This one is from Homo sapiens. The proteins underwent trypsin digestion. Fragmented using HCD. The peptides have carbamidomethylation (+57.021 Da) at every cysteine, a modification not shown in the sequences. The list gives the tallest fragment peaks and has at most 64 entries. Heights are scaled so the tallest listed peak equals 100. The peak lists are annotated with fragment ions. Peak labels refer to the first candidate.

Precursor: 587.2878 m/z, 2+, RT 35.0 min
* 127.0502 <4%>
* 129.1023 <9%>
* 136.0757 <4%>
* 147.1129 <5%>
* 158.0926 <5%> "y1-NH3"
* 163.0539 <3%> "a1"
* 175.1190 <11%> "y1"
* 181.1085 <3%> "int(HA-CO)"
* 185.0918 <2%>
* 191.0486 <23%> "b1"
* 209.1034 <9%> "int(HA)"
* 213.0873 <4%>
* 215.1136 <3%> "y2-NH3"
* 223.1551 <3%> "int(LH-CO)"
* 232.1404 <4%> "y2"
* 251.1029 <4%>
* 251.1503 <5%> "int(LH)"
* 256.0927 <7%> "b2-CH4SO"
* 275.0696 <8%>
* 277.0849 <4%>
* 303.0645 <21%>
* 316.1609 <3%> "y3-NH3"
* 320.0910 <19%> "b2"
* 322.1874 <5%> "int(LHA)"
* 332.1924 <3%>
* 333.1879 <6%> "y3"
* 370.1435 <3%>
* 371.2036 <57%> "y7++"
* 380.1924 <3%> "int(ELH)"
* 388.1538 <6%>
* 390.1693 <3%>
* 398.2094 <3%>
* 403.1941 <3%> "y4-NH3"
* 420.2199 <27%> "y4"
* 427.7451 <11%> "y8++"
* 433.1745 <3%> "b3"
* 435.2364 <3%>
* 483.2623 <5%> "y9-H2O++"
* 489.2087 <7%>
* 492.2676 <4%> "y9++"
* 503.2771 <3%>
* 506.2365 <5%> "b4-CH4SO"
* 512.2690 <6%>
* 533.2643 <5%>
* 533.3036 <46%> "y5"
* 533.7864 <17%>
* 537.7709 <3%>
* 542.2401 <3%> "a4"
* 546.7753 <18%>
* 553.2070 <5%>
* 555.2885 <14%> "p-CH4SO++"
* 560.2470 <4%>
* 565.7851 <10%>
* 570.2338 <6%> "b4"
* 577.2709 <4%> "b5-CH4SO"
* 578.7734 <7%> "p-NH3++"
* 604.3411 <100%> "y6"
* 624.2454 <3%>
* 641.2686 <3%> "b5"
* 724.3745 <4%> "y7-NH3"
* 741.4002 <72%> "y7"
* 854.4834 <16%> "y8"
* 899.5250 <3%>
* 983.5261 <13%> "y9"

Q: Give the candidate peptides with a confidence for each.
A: (carb)-M(ox)ELHALSTGR, probability 99%

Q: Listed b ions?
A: b1, b2, b3, b4 and b5.

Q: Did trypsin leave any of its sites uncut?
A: No site was missed.

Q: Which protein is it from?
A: Proteasome subunit beta type-10 (PSMB10, P40306), residues 102 to 111.